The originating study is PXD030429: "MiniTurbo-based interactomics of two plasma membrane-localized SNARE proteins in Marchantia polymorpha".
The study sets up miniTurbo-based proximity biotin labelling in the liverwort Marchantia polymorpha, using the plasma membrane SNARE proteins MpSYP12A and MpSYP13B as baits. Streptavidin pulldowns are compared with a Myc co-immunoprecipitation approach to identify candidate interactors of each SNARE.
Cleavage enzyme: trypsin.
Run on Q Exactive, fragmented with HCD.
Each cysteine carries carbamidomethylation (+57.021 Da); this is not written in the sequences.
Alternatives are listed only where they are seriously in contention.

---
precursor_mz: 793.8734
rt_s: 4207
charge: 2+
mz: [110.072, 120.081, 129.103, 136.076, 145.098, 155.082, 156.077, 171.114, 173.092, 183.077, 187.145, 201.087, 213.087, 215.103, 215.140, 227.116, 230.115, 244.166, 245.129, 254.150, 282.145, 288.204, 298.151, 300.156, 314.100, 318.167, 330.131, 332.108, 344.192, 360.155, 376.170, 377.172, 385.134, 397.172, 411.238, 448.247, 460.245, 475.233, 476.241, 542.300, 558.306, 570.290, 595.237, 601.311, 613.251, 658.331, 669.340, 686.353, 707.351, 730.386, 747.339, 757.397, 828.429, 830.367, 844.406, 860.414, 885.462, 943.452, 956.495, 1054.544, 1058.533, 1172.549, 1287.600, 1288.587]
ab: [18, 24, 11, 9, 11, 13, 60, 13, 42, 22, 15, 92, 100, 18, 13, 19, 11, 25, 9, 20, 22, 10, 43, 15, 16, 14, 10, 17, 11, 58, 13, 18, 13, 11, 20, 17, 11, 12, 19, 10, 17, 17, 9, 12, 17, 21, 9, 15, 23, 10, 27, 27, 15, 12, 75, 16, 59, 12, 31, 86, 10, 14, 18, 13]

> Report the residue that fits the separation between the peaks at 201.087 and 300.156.
The difference is 99.069, which corresponds to valine (V), residue mass 99.068.

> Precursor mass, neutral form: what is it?
Using (m/z − 1.00728) × 2, the mass is 1585.732 Da.

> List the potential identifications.
EAVDDTAGAAQFIAAH (99%)

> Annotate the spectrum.
156.077 -> y1 +H, 227.116 -> y2 +A, 298.151 -> y3 +A, 411.238 -> y4 +I, 558.306 -> y5 +F, 686.353 -> y6 +Q, 757.397 -> y7 +A, 828.429 -> y8 +A, 885.462 -> y9 +G, 956.495 -> y10 +A, 1172.549 -> y12 +DT, 1287.600 -> y13 +D, 201.087 -> b2 +EA, 300.156 -> b3 +V, 830.367 -> b9, 669.340 -> y6-NH3, 183.077 -> b2-H2O, 282.145 -> b3-H2O, 397.172 -> b4-H2O, 613.251 -> b6-H2O, 173.092 -> a2, 171.114 -> internal AV, 215.103 -> internal VD, 230.115 -> internal TAG, 314.100 -> internal DDT-H2O, 330.131 -> internal VDD, 332.108 -> internal DDT, 110.072 -> imm. H, 120.081 -> imm. F

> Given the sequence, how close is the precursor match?
The error is -3.2 ppm relative to the theoretical m/z of 793.8759.

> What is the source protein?
Arogenate dehydratase (AXG93_4010s1270, A0A176VH86), residues 258 to 273 (not unique: other genes encoding it, 1).

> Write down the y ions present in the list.
y1, y2, y3, y4, y5, y6, y7, y8, y9, y10, y12 and y13.

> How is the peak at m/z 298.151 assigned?
m/z 298.151: y3, the last 3 residues (AAH), charge 1+.